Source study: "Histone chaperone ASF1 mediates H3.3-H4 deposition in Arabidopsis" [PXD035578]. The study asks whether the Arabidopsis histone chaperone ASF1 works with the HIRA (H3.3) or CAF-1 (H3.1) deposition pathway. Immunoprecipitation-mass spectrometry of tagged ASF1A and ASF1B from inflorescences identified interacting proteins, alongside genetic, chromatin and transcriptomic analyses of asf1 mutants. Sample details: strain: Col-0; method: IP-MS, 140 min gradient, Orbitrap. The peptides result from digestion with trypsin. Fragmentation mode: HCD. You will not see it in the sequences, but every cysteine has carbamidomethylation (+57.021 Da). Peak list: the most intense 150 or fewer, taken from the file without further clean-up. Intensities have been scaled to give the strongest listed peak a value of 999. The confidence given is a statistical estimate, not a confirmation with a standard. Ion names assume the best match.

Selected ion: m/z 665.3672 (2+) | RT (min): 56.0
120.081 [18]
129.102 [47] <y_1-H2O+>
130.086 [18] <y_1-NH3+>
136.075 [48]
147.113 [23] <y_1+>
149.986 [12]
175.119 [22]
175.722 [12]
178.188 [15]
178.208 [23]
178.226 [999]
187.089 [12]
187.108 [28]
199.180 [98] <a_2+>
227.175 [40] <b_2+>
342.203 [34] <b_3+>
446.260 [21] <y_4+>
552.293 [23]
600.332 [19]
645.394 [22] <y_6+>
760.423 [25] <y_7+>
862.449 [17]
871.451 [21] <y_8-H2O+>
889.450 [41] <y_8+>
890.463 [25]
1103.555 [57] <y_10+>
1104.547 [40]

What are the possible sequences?
LLDVEDAKGELK, very strong, 99%

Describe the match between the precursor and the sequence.
The m/z should be 665.3666 in theory, so the error is +0.8 ppm.